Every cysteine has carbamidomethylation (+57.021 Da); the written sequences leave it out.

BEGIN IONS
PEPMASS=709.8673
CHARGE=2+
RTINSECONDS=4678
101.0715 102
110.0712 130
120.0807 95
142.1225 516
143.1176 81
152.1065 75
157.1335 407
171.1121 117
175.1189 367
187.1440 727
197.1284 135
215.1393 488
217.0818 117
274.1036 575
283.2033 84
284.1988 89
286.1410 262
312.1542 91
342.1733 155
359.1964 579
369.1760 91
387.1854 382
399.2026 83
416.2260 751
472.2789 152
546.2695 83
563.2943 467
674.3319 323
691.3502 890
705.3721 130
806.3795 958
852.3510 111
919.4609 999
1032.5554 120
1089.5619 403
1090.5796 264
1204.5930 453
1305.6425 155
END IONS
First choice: ITDGLLDQFGPSR
Chance of being right: 99%
Lower-ranked matches: none
Modified residues: none | Formula: C62H99N17O21 | Calculated monoisotopic mass: 1417.7201 Da | Precursor mass error: -0.1 ppm | Measured neutral mass: 1417.720 Da
Peak identities:
101.0715: immonium Q
120.0807: immonium F
143.1176: GL-CO internal
171.1121: GL internal
175.1189: y1
187.1440: a2
197.1284: b2-H2O
215.1393: b2
217.0818: TD internal
274.1036: TDG internal
284.1988: GLL internal
286.1410: DGL internal
312.1542: b3-H2O
342.1733: y3-NH3
369.1760: b4-H2O
387.1854: b4
399.2026: y4-NH3
416.2260: y4
546.2695: y5-NH3
563.2943: y5
674.3319: y6-NH3
691.3502: y6
806.3795: y7
919.4609: y8
1032.5554: y9
1089.5619: y10
1204.5930: y11
1305.6425: y12

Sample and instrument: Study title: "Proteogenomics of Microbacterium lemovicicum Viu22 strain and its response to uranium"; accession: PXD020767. Sample source (organism): Microbacterium sp. LEw-1055. Sample conditions: strain: Viu22. The protease used was trypsin. These spectra were measured on Q Exactive HF.